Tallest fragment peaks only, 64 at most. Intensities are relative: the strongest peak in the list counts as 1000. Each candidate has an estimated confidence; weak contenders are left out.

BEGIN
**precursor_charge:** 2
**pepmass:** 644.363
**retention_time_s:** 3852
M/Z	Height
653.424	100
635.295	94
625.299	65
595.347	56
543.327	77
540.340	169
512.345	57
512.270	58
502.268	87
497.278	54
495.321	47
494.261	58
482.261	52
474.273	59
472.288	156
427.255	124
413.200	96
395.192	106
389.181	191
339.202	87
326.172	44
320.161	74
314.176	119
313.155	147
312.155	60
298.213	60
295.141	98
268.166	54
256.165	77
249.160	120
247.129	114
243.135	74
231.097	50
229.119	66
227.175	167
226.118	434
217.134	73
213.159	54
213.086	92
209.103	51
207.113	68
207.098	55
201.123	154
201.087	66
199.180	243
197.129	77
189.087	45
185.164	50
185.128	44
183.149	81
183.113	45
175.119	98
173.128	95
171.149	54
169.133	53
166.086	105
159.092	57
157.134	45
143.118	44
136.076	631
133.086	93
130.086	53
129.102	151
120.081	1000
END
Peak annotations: immonium Y 136.076, a2 199.180, b2 227.175, y2-H2O 229.119, y2 247.129, b3 298.213, int. LPQ 339.202, int. PQY 389.181, b4 427.255, int. LPQY 502.268, a5 512.345, b5 540.340, b6 653.424
Call: ILAELLPQYLD
Confidence in the match: highly likely, 85%
Not ruled out: none
Mods: none | Formula: C61H98N12O18 | Theoretical neutral mass: 1286.7122 Da | Explained intensity: 29% | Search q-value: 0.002 | Specificity: one end was not made by the enzyme | Residues whose order the peaks leave open: P7-Y9, L10-D11

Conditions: Species: Mus musculus. The study examines how loss of complex I subunit NDUFS4, in a mouse model of Leigh syndrome, affects complex I structure, assembly and function. This dataset gives label-free relative quantification of proteins in kidney mitochondrial membranes from wild-type and ndufs4 knockout littermates, with repeated injections of one sample per genotype. Conditions of this sample: material: kidney mitochondrial membranes; genotype: wild type; health: healthy; time: age 4-5 weeks. Digestion was done with trypsin. Spectra were acquired by HCD fragmentation; the instrument was Q Exactive HF.